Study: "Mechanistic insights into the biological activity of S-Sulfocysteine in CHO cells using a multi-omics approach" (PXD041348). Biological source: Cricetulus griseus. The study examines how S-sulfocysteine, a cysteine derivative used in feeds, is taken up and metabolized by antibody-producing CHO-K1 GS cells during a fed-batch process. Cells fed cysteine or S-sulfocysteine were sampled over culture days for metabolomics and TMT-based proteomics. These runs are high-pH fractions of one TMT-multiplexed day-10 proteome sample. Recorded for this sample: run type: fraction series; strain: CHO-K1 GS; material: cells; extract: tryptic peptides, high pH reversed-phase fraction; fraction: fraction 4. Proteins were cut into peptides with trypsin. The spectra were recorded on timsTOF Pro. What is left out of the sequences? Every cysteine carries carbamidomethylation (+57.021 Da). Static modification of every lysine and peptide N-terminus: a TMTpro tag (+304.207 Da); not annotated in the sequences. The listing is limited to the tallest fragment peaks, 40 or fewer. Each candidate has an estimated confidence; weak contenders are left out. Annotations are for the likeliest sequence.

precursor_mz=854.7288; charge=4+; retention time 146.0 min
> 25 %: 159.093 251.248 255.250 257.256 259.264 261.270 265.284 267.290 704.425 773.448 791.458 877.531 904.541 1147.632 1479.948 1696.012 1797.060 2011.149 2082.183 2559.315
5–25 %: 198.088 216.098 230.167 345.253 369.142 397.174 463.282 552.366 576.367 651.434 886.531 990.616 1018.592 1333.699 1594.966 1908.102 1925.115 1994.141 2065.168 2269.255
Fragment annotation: 159.09 (immonium W) | 877.53 (y(5)) | 1147.63 (b(8)) | 1797.06 (y(11)) | 791.46 (b(5)) | 704.43 (b(4)) | 1696.01 (y(10)) | 1479.95 (y(8)) | 904.54 (b(6)) | 773.45 (b(5)-H2O) | 1925.12 (y(12)) | 576.37 (b(3)) | 1594.97 (y(9)) | 216.10 (internal QS) | 1333.70 (b(9)) | 1018.59 (b(7)) | 886.53 (b(6)-H2O) | 2269.26 (y(15)) | 552.37 (y(2)) | 198.09 (internal QS-H2O) | 1994.14 (y(13)-H2O) | 651.43 (y(3)) | 990.62 (y(6)) | 2065.17 (y(14)-H2O) | 463.28 (b(2)) | 1908.10 (y(12)-NH3)
Candidate sequences: {"SALQSINEWASQTTDGKLPEVTK": "99%"}
Modified residues: only the fixed ones; Formula: C132[13C]21H250N32[15N]6O48; Error: +1.3 ppm; Intensity explained: 51%; Backbone bonds with an ion: 17 of 22; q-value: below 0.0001; Precursor neutral mass: 3414.886 Da; Stretches of unproven order: S1-A2, A10-S11, G16-K17, P19-E20, T22-K23